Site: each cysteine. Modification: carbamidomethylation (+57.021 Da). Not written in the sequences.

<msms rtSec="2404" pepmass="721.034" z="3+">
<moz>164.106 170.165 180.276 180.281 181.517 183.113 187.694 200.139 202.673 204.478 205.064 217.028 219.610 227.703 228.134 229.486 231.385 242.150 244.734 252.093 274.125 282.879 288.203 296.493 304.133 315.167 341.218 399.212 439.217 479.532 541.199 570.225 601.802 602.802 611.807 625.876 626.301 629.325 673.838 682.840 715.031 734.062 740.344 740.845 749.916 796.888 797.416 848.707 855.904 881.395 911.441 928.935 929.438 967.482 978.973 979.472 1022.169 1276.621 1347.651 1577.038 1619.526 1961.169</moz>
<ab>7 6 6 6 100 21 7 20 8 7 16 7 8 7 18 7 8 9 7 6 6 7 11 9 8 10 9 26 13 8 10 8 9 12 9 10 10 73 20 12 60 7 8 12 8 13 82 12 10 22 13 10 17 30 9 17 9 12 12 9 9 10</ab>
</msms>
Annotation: 200.14 is a2 | 228.13 is b2 | 315.17 is y6(2+) | 341.22 is b3 | 399.21 is y8(2+) | 439.22 is b4-17 | 602.80 is b12-18(2+) | 611.81 is b12(2+) | 629.33 is y6 | 673.84 is b14-18(2+) | 682.84 is b14(2+) | 715.03 is precursor-18(3+) | 740.34 is y16(2+) | 740.85 is y16(2+)+i | 796.89 is y17(2+) | 797.42 is y8 | 967.48 is y20(2+) | 1276.62 is b13-17 | 1347.65 is b14-17
Candidate: QVLDLISGHGSDAAPAPGEAQK - fairly confident, 90%
Modified residues: none
Formula: C92H149N27O33
Backbone bonds with an ion: 7 of 21
Stretches of unproven order: Q1-V2, D4-L5, S7-D12, P15-A16, P17-K22

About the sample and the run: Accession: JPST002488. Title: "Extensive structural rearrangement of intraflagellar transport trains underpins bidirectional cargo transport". The sample under study is from Chlamydomonas reinhardtii. Sample conditions: strain: CC-4422 (dhc1b-3, mt+); genotype: dhc1b-3 temperature-sensitive dynein-2 heavy chain mutant; material: cilia; treatment: 34 °C for 10 hours, in situ DSSO cross-linking; medium: Tris-acetate-phosphate (TAP); extract: DSSO cross-linked peptides, size exclusion chromatography fraction; fraction: SEC C4. The protein sample was treated with trypsin for digestion. Mass spectrometer: Orbitrap Eclipse.